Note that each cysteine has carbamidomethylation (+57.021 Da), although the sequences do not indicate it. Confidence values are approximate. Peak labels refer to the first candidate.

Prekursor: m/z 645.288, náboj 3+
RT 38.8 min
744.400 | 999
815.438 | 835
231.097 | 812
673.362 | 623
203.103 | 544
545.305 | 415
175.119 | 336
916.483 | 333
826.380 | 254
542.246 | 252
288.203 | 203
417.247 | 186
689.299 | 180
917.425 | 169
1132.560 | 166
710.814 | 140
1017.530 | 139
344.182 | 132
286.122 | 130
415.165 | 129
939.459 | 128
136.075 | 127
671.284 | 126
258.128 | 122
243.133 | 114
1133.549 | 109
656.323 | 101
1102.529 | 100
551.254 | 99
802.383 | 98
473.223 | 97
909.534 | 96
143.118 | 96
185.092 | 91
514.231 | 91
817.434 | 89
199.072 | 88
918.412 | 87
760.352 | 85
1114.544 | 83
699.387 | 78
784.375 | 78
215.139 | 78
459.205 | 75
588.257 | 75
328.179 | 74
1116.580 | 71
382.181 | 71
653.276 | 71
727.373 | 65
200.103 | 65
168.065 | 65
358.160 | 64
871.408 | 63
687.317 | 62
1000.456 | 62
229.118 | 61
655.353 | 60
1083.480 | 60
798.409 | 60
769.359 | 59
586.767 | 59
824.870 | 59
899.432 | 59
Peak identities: y1 +R (175.119); y6 (769.359); y7 +G (826.380); y8 +L (939.459); y9 +Y (1102.529); y12 2+ +CSA (710.814); y13 2+ +V (760.352); y14 2+ +E (824.870); b2 +[Delta:H(2)C(2)]-VC (286.122); b3 +E (415.165); b4 +V (514.231); a2 (258.128); imm. Y (136.075)
Suggested sequence: [Delta:H(2)C(2)]-VCEVCSAYLGLHDNDR [90%]
PTMs: an acetaldehyde adduct on the N-terminus
Calculated monoisotopic mass: 1932.8458 Da
Matched intensity: 17%
Bond coverage: 8 of 15
Measured neutral mass: 1932.842 Da
Order taken from the database: V1-C2, C5-A7, L11-D15

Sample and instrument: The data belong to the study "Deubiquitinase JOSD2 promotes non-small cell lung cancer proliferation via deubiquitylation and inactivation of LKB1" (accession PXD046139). This one is from Homo sapiens. Sample conditions: material: cell lysate affinity pull-down. The sample was digested using trypsin. Instrument = Q Exactive Plus; fragmentation = HCD.